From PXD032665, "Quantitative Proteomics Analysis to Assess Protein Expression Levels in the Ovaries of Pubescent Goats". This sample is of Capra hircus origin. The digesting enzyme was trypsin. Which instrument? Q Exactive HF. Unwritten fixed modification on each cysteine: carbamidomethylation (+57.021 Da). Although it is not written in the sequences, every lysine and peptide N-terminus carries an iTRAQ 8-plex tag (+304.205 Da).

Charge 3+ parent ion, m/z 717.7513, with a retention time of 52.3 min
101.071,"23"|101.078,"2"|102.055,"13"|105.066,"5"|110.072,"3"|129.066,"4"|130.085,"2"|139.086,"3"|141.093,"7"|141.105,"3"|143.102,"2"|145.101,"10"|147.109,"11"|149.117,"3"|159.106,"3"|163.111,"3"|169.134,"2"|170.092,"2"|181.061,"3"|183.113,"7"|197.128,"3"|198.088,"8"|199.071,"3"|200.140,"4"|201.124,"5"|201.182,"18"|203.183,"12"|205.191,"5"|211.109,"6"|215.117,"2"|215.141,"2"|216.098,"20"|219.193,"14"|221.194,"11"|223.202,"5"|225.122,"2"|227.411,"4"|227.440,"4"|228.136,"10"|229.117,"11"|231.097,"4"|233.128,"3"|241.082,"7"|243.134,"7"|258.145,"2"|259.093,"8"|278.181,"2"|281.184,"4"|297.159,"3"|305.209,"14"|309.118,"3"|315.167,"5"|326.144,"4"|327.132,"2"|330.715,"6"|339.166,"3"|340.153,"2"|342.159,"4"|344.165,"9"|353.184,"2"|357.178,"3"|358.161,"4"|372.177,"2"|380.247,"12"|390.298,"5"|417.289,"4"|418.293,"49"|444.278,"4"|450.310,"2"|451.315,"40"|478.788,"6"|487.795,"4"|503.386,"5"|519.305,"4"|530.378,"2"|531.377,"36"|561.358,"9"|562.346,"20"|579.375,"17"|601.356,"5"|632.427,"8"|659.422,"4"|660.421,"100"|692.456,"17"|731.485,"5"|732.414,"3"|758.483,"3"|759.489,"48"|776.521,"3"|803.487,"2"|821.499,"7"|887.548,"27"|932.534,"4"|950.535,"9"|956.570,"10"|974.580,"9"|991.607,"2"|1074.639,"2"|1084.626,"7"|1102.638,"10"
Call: LLEVQSQVEELQK
Estimated probability: 99%
PTMs: only the fixed ones
Molecular formula: C81[13C]14H163N23[15N]2O30
Calculated monoisotopic mass: 2150.2408 Da
Bonds covered: 12 of 12
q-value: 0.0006
Measured neutral mass: 2150.232 Da
Order not fixed by the main ion series: none
Annotated peaks: 101.071 -> immonium Q, 102.055 -> immonium E, 198.088 -> int QS-H2O, 201.124 -> int EV-CO, 216.098 -> int QS, 225.122 -> int LE-H2O, 229.117 -> int EV, 231.097 -> int EE-CO, 241.082 -> int EE-H2O, 243.134 -> int LE, 259.093 -> int EE, 305.209 -> cleaved tag, 315.167 -> int VQS, 339.166 -> int EVQ-H2O, 357.178 -> int EVQ, 358.161 -> int VEE, 372.177 -> int EEL, 390.298 -> a1, 418.293 -> b1, 451.315 -> y1, 503.386 -> a2, 531.377 -> b2, 562.346 -> y2-NH3, 579.375 -> y2, 632.427 -> a3, 660.421 -> b3, 692.456 -> y3, 759.489 -> b4, 803.487 -> y4-H2O, 821.499 -> y4, 887.548 -> b5, 932.534 -> y5-H2O, 950.535 -> y5, 956.570 -> b6-H2O, 974.580 -> b6, 1074.639 -> a7, 1084.626 -> b7-H2O, 1102.638 -> b7